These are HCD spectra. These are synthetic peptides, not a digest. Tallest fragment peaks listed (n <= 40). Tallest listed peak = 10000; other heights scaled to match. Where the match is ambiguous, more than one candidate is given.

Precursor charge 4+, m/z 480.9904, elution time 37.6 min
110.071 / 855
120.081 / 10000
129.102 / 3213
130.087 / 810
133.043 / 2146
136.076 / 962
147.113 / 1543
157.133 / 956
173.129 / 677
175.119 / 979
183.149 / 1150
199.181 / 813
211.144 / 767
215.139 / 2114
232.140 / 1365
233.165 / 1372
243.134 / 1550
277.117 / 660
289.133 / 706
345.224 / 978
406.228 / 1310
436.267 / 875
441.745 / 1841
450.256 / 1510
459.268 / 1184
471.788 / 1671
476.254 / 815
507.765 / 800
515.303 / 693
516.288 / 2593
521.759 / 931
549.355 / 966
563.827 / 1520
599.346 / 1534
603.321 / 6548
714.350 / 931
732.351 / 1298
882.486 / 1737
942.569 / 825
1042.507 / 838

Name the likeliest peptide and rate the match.
KGHLIFDAC[Carbamidomethyl]FESGNLGR
Certainty: confident

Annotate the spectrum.
immonium H	110.071
immonium F	120.081
immonium C(cam)	133.043
y1	175.119
y2	232.140
internal-FE	277.117
y3	345.224
b7²⁺	406.228
b4	436.267
b8²⁺	441.745
y4	459.268
y5	516.288
b9²⁺	521.759
b5	549.355
y6	603.321
y7-H2O	714.350
b8	882.486
b9	1042.507

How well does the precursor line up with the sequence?
Error in ppm: +0.7 (calculated m/z 480.9901).

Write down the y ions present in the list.
y1, y2, y3, y4, y5 and y6.

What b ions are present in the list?
b4, b5, b7, b8 and b9.

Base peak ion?
It is immonium F at m/z 120.081: the immonium ion of phenylalanine.